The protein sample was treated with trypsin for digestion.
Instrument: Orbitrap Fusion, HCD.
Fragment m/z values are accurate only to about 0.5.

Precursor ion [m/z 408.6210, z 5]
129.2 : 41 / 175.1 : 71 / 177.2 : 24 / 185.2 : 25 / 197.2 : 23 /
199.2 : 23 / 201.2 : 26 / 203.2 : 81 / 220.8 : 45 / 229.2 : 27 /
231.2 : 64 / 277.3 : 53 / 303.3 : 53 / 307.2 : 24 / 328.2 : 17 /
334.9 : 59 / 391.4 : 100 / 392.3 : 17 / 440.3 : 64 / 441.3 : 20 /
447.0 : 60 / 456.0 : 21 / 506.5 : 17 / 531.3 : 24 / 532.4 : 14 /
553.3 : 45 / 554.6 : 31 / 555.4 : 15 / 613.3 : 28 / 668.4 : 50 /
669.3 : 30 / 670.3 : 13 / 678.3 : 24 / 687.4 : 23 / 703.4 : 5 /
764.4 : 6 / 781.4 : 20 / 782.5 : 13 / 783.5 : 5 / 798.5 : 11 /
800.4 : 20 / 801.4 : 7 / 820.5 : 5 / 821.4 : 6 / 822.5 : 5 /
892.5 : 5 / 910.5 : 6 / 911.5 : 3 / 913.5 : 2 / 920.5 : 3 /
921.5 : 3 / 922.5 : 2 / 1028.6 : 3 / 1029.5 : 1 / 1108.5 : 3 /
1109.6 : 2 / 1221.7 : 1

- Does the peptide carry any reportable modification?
  The answer is no.

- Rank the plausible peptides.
  - TEAQKELLDTELDLHKR (secure)

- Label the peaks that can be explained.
  175.1 y1
303.3 y2
440.3 y3
220.8 y3 2+
553.3 y4
277.3 y4 2+
668.4 y5
334.9 y5 2+
781.4 y6
391.4 y6 2+
910.5 y7
456.0 y7 2+
506.5 y8 2+
231.2 b2
687.4 b6
913.5 b8
1028.6 b9
764.4 y6-NH3
892.5 y7-H2O
1108.5 y9-H2O
1221.7 y10-H2O
203.2 a2
800.4 b7 or b14 2+
441.3 y3 isotope
911.5 y7 isotope
1029.5 b9 isotope
1109.6 y9-H2O isotope